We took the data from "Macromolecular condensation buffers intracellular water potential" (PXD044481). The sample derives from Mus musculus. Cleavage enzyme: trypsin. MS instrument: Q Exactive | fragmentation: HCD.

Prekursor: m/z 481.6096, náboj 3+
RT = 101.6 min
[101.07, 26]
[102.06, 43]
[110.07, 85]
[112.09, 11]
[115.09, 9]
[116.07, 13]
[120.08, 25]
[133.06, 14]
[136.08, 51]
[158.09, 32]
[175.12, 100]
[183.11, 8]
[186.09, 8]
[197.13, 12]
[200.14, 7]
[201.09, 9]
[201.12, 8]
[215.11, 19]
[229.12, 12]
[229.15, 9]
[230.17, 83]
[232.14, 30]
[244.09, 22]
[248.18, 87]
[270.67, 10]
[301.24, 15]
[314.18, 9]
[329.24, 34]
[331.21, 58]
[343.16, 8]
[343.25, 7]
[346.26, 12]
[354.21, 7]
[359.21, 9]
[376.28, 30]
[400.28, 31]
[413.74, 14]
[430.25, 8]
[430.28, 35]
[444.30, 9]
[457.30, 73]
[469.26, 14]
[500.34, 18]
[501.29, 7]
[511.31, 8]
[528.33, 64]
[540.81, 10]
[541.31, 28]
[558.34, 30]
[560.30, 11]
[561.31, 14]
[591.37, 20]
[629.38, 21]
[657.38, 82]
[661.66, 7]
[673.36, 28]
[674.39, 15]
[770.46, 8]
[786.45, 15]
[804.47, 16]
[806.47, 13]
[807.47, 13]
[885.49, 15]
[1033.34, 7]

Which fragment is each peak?
imm. Q 101.07, imm. E 102.06, imm. R-NH3 112.09, y1-NH3 158.09, y1 175.12, int(AE) 201.09, int(LD-CO) 201.12, y2-NH3 215.11, int(LD) 229.12, cleaved tag 230.17, y2 232.14, int(DQ) 244.09, a1 301.24, y3-NH3 314.18, b1 329.24, y3 331.21, int(DQV) 343.16, y4 430.28, b2 457.30, a3 500.34, b3-NH3 511.31, b3 528.33, y5-NH3 541.31, y5 558.34, a4 629.38, b4 657.38, y6 673.36, b5 770.46, y7 786.45, b6 885.49

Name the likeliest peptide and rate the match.
1. [TMT6plex]-VQAELDQVVGR	99%

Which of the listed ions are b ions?
b1, b2, b3, b4, b5 and b6.